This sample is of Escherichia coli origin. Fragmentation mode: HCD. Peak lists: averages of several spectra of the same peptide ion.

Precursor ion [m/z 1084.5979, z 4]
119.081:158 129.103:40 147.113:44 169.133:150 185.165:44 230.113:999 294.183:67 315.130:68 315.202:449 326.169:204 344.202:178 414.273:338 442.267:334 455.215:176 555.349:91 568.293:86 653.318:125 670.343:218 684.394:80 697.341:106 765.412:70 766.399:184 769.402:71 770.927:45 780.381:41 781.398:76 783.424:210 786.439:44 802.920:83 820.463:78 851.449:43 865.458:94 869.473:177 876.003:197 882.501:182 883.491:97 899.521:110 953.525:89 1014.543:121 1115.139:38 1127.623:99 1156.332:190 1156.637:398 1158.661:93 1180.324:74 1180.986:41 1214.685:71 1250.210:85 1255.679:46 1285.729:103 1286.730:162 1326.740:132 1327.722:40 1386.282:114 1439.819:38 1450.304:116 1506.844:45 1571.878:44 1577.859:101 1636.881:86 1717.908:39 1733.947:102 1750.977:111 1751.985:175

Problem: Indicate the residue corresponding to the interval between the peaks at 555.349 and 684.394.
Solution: The gap comes to 129.045. The residue that fits is glutamate (E), residue mass 129.043.

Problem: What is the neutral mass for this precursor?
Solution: That works out to 4334.362 Da: (m/z − 1.00728) × 4.

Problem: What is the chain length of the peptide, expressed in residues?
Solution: Residues: 41.

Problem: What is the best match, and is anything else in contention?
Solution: TQLVLENAPVEEIETVAALSHAVGLPITLAQLDIKEDVPAK (near certain)

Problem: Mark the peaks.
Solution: [(129.103, "y1-18"), (147.113, "y1"), (230.113, "b2"), (315.130, "internal ENA"), (315.202, "y3"), (326.169, "b3-17"), (414.273, "y4"), (442.267, "b4"), (455.215, "internal PVEE"), (555.349, "b5"), (568.293, "internal PVEEI"), (684.394, "b6"), (697.341, "internal PVEEIE"), (769.402, "y7-17"), (770.927, "y14(2+)"), (781.398, "b7-17"), (786.439, "y7"), (851.449, "b8-18"), (869.473, "b8"), (876.003, "y16(2+)"), (882.501, "y8-17"), (883.491, "y8-17 iso1"), (899.521, "y8"), (1014.543, "y9"), (1127.623, "y10"), (1156.332, "y33(3+)"), (1214.685, "y23(2+)"), (1250.210, "y24(2+)"), (1255.679, "y11"), (1285.729, "y25(2+)"), (1326.740, "y12"), (1327.722, "y12 iso1"), (1439.819, "y13"), (1450.304, "y28(2+)"), (1506.844, "y29(2+)"), (1636.881, "y15-17"), (1733.947, "y33(2+)"), (1750.977, "y16"), (1751.985, "y16 iso1")]

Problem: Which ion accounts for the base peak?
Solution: Ion: b2. m/z: 230.113. Corresponds to the first 2 residues (TQ), charge 1+.

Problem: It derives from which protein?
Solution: Glycerol dehydrogenase (gldA, P0A9S5), residues 281 to 321.

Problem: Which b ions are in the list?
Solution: b2, b4, b5, b6 and b8.

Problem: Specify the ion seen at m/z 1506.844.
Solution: The peak at m/z 1506.844 is assigned to y29(2+), which represents the last 29 residues (IETVAALSHAVGLPITLAQLDIKEDVPAK), charge 2+.